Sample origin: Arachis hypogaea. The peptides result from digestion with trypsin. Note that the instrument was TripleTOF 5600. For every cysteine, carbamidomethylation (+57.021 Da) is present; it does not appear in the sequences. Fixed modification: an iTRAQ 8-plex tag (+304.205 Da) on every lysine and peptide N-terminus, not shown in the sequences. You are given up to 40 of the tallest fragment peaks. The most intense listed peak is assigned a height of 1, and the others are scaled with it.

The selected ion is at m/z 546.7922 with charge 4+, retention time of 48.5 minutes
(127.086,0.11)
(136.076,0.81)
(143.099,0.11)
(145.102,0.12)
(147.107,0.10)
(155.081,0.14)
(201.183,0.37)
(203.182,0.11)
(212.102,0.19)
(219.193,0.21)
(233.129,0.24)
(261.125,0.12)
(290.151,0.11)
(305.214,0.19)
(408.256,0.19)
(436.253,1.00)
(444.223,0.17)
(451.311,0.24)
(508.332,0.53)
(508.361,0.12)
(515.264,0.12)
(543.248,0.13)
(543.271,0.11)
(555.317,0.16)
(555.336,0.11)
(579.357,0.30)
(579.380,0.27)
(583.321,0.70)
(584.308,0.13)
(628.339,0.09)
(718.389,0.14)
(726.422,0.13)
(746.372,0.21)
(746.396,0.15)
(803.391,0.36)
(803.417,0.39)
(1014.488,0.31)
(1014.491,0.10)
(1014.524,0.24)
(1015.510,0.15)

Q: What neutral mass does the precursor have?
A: (m/z − 1.00728) × 4 = 2183.140 Da.

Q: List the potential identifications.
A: MFYGPGGPYALFAGK
Confidence: secure
Alternative assignments: none

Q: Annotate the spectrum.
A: 127.09 -> internal GP-CO, 136.08 -> immonium Y, 155.08 -> internal GP, 212.10 -> internal GPG, 233.13 -> internal PY-CO, 261.13 -> internal PY, 305.21 -> tag ion, 408.26 -> a1, 436.25 -> b1, 451.31 -> y1, 508.33 -> y2, 555.34 -> a2, 579.38 -> y3, 583.32 -> b2, 718.39 -> a3, 746.40 -> b3, 803.42 -> b4, 1014.49 -> b7